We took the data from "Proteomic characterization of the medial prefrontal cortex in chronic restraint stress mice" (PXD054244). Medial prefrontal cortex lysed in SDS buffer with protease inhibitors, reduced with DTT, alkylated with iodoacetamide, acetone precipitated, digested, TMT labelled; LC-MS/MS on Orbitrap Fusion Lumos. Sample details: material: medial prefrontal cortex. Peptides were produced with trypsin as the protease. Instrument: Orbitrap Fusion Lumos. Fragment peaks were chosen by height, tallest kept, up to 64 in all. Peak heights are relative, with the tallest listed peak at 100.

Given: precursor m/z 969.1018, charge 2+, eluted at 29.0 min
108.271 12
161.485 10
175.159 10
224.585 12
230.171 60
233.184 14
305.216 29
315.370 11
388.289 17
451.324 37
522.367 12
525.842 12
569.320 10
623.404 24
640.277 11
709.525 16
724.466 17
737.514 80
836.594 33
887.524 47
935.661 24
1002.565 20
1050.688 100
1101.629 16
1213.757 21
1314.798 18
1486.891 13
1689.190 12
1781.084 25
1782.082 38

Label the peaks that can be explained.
{"305.216": "intact tag", "451.324": "y1", "522.367": "y2", "525.842": "b4 2+", "623.404": "y3", "709.525": "a1", "724.466": "y4", "737.514": "b1", "836.594": "b2", "887.524": "y5", "935.661": "b3", "1002.565": "y6", "1050.688": "b4", "1101.629": "y7", "1213.757": "b5", "1314.798": "b6", "1486.891": "b8"}

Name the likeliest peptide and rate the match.
  [TMTpro]-K[TMTpro]VVDYTTAK[TMTpro] (0.99)

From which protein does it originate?
Ras-related protein Rab-1A (Rab1a, P62821), residues 132 to 140.

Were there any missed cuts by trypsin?
Missed cleavages: 1; C-terminal to K1.

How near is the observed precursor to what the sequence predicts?
The error is +3.9 ppm, given a calculated m/z of 969.0980.